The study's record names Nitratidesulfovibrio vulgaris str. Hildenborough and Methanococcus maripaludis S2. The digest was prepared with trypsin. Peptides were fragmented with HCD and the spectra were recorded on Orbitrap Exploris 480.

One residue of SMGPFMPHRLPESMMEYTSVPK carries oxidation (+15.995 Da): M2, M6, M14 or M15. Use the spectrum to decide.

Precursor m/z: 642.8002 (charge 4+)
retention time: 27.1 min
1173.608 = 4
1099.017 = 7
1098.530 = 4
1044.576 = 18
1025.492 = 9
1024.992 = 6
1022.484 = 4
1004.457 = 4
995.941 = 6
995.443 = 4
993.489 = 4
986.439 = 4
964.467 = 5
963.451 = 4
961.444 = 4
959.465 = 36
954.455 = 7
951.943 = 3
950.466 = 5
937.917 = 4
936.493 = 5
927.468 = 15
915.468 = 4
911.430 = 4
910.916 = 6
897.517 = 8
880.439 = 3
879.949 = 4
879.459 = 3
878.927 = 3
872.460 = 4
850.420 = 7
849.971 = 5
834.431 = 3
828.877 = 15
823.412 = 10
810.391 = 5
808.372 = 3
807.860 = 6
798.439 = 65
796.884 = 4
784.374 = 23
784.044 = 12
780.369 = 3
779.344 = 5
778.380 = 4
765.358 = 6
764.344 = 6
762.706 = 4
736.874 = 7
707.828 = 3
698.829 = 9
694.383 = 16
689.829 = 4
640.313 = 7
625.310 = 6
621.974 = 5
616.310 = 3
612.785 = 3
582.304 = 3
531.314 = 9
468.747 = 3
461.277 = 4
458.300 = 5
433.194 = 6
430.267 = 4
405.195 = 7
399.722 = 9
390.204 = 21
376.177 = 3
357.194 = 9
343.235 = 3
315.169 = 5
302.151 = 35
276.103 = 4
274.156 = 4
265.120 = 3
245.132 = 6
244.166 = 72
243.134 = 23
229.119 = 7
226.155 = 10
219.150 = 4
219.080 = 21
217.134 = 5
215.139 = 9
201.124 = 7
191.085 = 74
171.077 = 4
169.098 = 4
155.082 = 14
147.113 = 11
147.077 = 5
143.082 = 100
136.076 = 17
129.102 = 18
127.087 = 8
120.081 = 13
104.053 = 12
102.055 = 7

Judged by b14++ at 807.860 and y8 at 954.455, the fit is to M14 and not to M15. Ion evidence (y12++ at 707.828, y13++ at 764.344 and y16++ at 959.465) fits M14, not M6. Evidence: b2 at 219.080, y20+++ at 784.044 and y16++ at 959.465. Fits M14. Does not fit M2. The peptide is SMGPFMPHRLPESM(+15.99)MEYTSVPK, with the modification on M14.

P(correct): 0.85
Other possibilities: SMGPFM(+15.99)PHRLPESMMEYTSVPK (0.10)
Interpreted peaks for the leading candidate:
mz,ion
102.06,imm. E
104.05,imm. M
120.08,imm. F
129.10,y1-H2O
136.08,imm. Y
147.11,y1
191.09,a2
219.08,b2
226.16,y2-H2O
244.17,y2
276.10,b3
302.15,internal GPF
343.24,y3
430.27,y4
433.19,internal MGPF
531.31,y5
694.38,y6
707.83,y12++
764.34,y13++
784.04,y20+++
784.37,y20+++ isotope
807.86,b14++
823.41,y7
927.47,y16-CH4SO++
937.92,b16++
950.47,y16-H2O++
954.46,y8
959.47,y16++
1024.99,y17++
1025.49,y17++ isotope
1098.53,y18++